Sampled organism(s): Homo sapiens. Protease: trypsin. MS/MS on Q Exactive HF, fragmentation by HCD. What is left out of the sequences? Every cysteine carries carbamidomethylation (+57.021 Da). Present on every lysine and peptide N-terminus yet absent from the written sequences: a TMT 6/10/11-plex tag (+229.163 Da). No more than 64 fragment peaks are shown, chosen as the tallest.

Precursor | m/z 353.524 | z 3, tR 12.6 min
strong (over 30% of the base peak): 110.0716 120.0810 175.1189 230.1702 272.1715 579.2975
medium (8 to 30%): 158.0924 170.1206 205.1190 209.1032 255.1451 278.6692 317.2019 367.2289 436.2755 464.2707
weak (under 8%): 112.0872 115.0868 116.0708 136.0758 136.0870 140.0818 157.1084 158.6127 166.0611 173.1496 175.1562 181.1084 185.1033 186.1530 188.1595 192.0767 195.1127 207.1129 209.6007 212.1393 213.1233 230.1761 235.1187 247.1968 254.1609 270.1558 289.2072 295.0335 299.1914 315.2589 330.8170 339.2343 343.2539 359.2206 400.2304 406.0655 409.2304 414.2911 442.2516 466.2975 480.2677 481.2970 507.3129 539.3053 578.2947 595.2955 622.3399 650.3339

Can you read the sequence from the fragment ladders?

In neutral form, the 3+ precursor at m/z 353.524 has a mass of 1057.550 Da.

y ions in order from the C-terminus, measured from water plus a proton (19.018):
y1 175.1189: +156.1011 = R
y2 272.1715: +97.0526 = P
y3 409.2304: +137.0589 = H
y4 480.2677: +71.0373 = A
y5 595.2955: +115.0278 = D
Taking the last y ion from MH+ leaves 463.26 = a gap (could be A + Y, or F + S, or H + P, after taking off the terminal +229.16, in either order)

b ions in order from the N-terminus, measured from a proton (1.007):
b1 317.2019: +316.1946 = S with the terminal +229.16
b2 464.2707: +147.0688 = F
b3 579.2975: +115.0268 = D
b4 650.3339: +71.0364 = A
End of the b ladder to MH+ - H2O: 390.21 = a gap, not read here

The match is SFDAHPR (calculated mass 1057.551 Da).

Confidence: 99%
Matched peaks: immonium H at 110.0716, immonium R-NH3 at 112.0872, immonium F at 120.0810, y1-H2O at 157.1084, y1-NH3 at 158.0924, y1 at 175.1189, int. AH-CO at 181.1084, y3++ at 205.1190, int. AH at 209.1032, cleaved tag at 230.1702, int. HP at 235.1187, y2-H2O at 254.1609, y2-NH3 at 255.1451, y2 at 272.1715, a1 at 289.2072, b1 at 317.2019, y3 at 409.2304, a2 at 436.2755, b2 at 464.2707, y4 at 480.2677, b3 at 579.2975, y5 at 595.2955, a4 at 622.3399, b4 at 650.3339